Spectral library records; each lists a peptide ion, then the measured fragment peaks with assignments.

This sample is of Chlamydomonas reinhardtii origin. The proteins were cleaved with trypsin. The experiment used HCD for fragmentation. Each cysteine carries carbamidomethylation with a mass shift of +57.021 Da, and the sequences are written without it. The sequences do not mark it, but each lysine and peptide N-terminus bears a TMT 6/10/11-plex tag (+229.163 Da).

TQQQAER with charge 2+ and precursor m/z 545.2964
112.0863;10 <imm(R-NH3)>,
116.0700;9,
158.0913;24 <y1-NH3>,
173.1485;7,
175.1181;100 <y1>,
188.1583;7,
230.1688;47 <cleaved tag>,
240.0965;5,
257.1229;6 <int. QQ>,
269.1231;8,
294.1689;9,
302.6827;6,
302.7778;5,
303.2212;5 <a1>,
331.2158;24 <b1>,
358.1694;6 <y3-NH3>,
431.2799;5 <a2>,
459.2734;28 <b2>,
469.2090;6,
472.7426;6,
486.2211;5,
523.2806;10,
536.2863;5 <parent-H2O^2>,
536.7771;5 <parent-NH3^2>,
559.3364;7 <a3>,
587.3326;43 <b3>,
604.3588;6,
631.3126;7 <y5>,
687.3936;8 <a4>,
715.3884;34 <b4>,
758.4340;5 <a5>,
759.3679;20 <y6>,
786.4261;27 <b5>,
860.4171;20,
887.4765;7 <a6>,
914.4372;6,
915.4640;24 <b6>,
931.4526;33,
932.4544;74,
935.4599;48
Certainty: 0.98

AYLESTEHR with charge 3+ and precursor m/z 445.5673
110.0713;52 <imm(H)>,
112.0868;6 <imm(R-NH3)>,
115.0867;4,
116.0707;7,
136.0755;17 <imm(Y)>,
157.1082;4 <y1-H2O>,
158.0922;9 <y1-NH3>,
171.0761;5,
175.1187;45 <y1>,
192.0763;4,
210.0869;24,
220.0712;5,
221.1028;5,
230.1697;31 <cleaved tag>,
238.0818;17,
249.0974;6 <int. EH-H2O>,
252.1449;5,
267.1082;6 <int. EH>,
273.2118;14 <a1>,
277.1403;4,
278.1244;3,
294.1663;4 <y2-H2O>,
295.1505;8 <y2-NH3>,
301.2067;61 <b1>,
312.1772;30 <y2>,
345.1959;4,
376.2751;14,
436.2748;23 <a2>,
441.2206;10 <y3>,
464.2698;100 <b2>,
523.3438;9,
542.2676;12 <y4>,
549.3579;12 <a3>,
572.3239;4,
577.3538;31 <b3>,
629.2988;22 <y5>,
652.3851;6,
706.3953;10 <b4>,
740.3294;6 <y6-H2O>,
758.3395;5 <y6>
Certainty: 0.99